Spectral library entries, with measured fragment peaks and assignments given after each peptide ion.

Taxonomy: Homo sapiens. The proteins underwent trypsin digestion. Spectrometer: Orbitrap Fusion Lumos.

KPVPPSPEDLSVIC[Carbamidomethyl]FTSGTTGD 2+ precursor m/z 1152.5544
  [185.09,8] internal PS
  [226.15,9] b2
  [242.11,8]
  [272.12,10]
  [280.11,6] internal C[Carbamidomethyl]F-CO
  [292.11,21] y3
  [307.21,17] b3-H2O
  [308.11,10] internal C[Carbamidomethyl]F
  [325.22,38] b3
  [329.14,16]
  [347.16,7] internal TSGT
  [375.15,6]
  [391.14,10] internal C[Carbamidomethyl]FT-H2O
  [409.15,12] internal C[Carbamidomethyl]FT
  [428.21,10]
  [430.19,6]
  [450.18,9] y5
  [489.20,6]
  [519.20,10] y6-H2O
  [537.22,19] y6
  [557.26,7]
  [606.36,8] b6
  [614.83,12] b12-H2O 2+
  [623.27,13] internal PPSPED
  [623.84,9] b12 2+
  [638.26,13] y7
  [670.34,8]
  [680.38,8] b13 2+
  [714.89,7]
  [736.34,8]
  [760.39,8] b14 2+
  [785.33,9] y8
  [801.38,9]
  [832.45,6] b8
  [851.36,8]
  [884.45,7] b16 2+
  [904.44,11]
  [922.45,13]
  [924.47,8]
  [947.48,22] b9
  [1017.52,6]
  [1035.53,22]
  [1060.56,16] b10
  [1129.58,9] b11-H2O
  [1134.56,7]
  [1147.60,17] b11
  [1195.56,8]
  [1218.67,14] a12
  [1228.65,11] b12-H2O
  [1246.67,59] b12
  [1331.74,9]
  [1342.69,8]
  [1349.69,13]
  [1359.75,100] b13
  [1428.77,9]
  [1436.73,8]
  [1519.78,29] b14
  [1638.86,8] a15
  [1666.85,29] b15
  [1749.88,8] b16-H2O
  [1767.90,18] b16
  [1854.93,9] b17
  [1911.97,8]
  [1979.88,7] y19
Certainty: near certain, 99%

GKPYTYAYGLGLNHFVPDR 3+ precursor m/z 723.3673
  [175.12,36] y1
  [186.12,17] b2
  [187.14,9]
  [196.14,16]
  [197.13,26]
  [201.12,10]
  [207.11,9]
  [213.09,9]
  [214.15,41]
  [224.14,17]
  [225.12,8]
  [233.13,39]
  [237.12,13]
  [242.15,31]
  [261.12,25]
  [265.12,13]
  [272.17,7]
  [310.21,7]
  [337.22,7]
  [338.21,13]
  [344.16,16] internal PYT-H2O
  [355.23,24]
  [362.17,21] internal PYT
  [387.20,43] y3
  [410.17,6]
  [421.25,19]
  [438.27,11]
  [439.25,21]
  [456.28,9]
  [461.24,12]
  [486.27,15] y4
  [574.33,14]
  [612.83,9] y11 2+
  [633.33,18] y5
  [694.36,16] y12 2+
  [703.37,12]
  [705.39,8]
  [714.40,31]
  [729.88,9] y13 2+
  [759.39,8] b14-H2O 2+
  [770.39,12] y6
  [788.41,15]
  [790.41,49]
  [811.41,7] y14 2+
  [811.92,7]
  [813.43,12]
  [860.42,6]
  [861.92,10] y15 2+
  [877.44,100]
  [884.43,14] y7
  [895.46,8]
  [973.50,8]
  [990.52,48]
  [991.99,9] y17 2+
  [1048.55,8]
  [1054.54,27] y9
  [1091.57,87]
  [1167.63,11] y10
  [1204.65,72]
  [1224.64,20] y11
  [1387.72,16] y12
  [1388.69,11]
  [1390.70,7]
  [1458.76,10] y13
Certainty: near certain, 99%

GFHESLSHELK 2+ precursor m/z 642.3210
  [120.08,61] immonium F
  [129.10,100] y1-H2O
  [130.09,23] y1-NH3
  [143.12,22]
  [147.11,49] y1
  [175.12,24]
  [177.10,26] a2
  [186.12,11]
  [197.13,14]
  [199.18,27]
  [201.09,12]
  [214.12,13]
  [219.12,10]
  [239.11,15] internal HE-CO
  [242.19,14] y2-H2O
  [244.16,16]
  [249.10,13] internal HE-H2O
  [260.20,44] y2
  [267.11,42] internal HE
  [294.18,27]
  [324.15,62] b3-H2O
  [342.16,49] b3
  [354.14,22] internal HES
  [371.23,19] y3-H2O
  [389.24,14] y3
  [398.20,11]
  [410.68,35]
  [425.21,11]
  [434.21,24]
  [448.21,24] b8 2+
  [467.22,26] internal HESL
  [471.20,24] b4
  [498.73,12]
  [502.28,24]
  [512.73,42] b9 2+
  [526.30,15] y4
  [536.25,23]
  [540.28,70] y9 2+
  [554.26,40]
  [558.23,11] b5
  [613.32,12] y5
  [624.81,23]
  [655.30,11]
  [659.29,22]
  [683.30,19]
  [730.38,14]
  [741.35,20]
  [758.35,26] b7
  [772.37,34]
  [796.39,13]
  [812.39,15]
  [813.44,60] y7
  [820.36,19]
  [859.42,20]
  [871.44,19]
  [880.42,14]
  [895.41,11] b8
  [924.51,27]
  [942.49,75] y8
  [958.48,83]
  [993.50,10]
  [1024.45,17] b9
  [1079.53,14]
  [1128.57,11]
Certainty: near certain, 99%

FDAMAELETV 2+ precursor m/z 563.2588
  [110.07,18]
  [118.09,42] y1
  [120.08,47] immonium F
  [129.10,7]
  [133.92,4]
  [136.08,4]
  [158.26,4]
  [159.09,6]
  [167.08,7]
  [173.13,13]
  [175.09,5] internal AM-CO
  [175.12,5]
  [185.17,7]
  [191.12,5]
  [201.09,15] internal AE
  [201.12,24] y2-H2O
  [203.08,8] internal AM
  [213.09,7]
  [215.14,85] internal EL-CO
  [217.10,10]
  [219.11,9]
  [219.13,100] y2
  [235.11,18] a2
  [243.13,22] internal EL
  [245.08,5]
  [263.10,44] b2
  [274.12,10] internal AMA
  [285.14,5]
  [312.16,16]
  [314.17,12] internal AEL
  [318.11,10] internal DAM
  [326.17,5] internal LET-H2O
  [330.17,11] y3-H2O
  [332.13,13] internal MAE
  [334.14,42] b3
  [344.18,7] internal LET
  [371.17,5]
  [389.15,9] internal DAMA
  [403.16,13] internal AMAE
  [414.19,15]
  [425.21,6]
  [432.20,9]
  [443.25,12] y4-H2O
  [465.19,6] b4
  [518.20,9]
  [536.21,6] b5
  [580.82,5]
  [631.27,7]
  [665.26,19] b6
  [666.26,8]
  [733.33,6]
  [770.39,6]
  [778.35,8] b7
  [779.36,5]
  [788.05,5]
  [845.41,8] y8-H2O
  [908.39,8]
  [912.49,6]
Certainty: near certain, 99%